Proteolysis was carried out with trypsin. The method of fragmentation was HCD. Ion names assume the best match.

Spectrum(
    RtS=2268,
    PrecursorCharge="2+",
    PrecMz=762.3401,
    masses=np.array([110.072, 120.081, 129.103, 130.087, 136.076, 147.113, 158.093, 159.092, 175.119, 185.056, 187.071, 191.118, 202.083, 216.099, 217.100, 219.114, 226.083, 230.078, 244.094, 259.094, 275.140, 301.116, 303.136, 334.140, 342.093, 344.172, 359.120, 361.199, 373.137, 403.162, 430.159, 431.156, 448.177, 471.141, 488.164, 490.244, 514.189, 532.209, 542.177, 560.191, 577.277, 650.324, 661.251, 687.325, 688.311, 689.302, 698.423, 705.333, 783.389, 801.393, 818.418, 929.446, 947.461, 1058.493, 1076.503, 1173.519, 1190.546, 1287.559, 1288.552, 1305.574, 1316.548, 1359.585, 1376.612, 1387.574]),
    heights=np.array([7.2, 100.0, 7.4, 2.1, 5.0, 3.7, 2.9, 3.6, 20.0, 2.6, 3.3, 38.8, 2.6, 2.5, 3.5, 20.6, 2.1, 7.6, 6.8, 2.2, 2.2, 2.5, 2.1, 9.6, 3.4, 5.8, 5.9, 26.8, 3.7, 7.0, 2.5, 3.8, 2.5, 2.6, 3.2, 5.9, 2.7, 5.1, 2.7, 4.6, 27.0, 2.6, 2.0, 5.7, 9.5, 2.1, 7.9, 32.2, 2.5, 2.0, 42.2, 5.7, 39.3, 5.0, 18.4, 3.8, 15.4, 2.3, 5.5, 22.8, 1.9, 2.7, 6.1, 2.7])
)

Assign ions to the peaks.
175.119 y1
361.199 y2
490.244 y3
577.277 y4
705.333 y5
818.418 y6
947.461 y7
1076.503 y8
1190.546 y9
1305.574 y10
1376.612 y11
219.114 b2
334.140 b3
158.093 y1-17
344.172 y2-17
687.325 y5-18
688.311 y5-17
801.393 y6-17
929.446 y7-18
1058.493 y8-18
1173.519 y9-17
1287.559 y10-18
1288.552 y10-17
1359.585 y11-17
431.156 b4-17
191.118 a2
187.071 int AD
202.083 int DN-28
216.099 int QS
226.083 int NE-18
230.078 int DN
244.094 int NE
259.094 int EE
301.116 int ADN
359.120 int DNE
373.137 int NEE
403.162 int SEW
430.159 int ADNE
488.164 int DNEE
120.081 imm(F)
159.092 imm(W)

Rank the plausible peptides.
FADNEELQSEWR, 99%

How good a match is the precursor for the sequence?
The m/z calculates to 762.3417, so the error is -2.1 ppm.

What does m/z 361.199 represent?
The signal at m/z 361.199 is annotated y2: the last 2 residues (WR), charge 1+.

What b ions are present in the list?
b2 and b3.

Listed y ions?
y1, y2, y3, y4, y5, y6, y7, y8, y9, y10 and y11.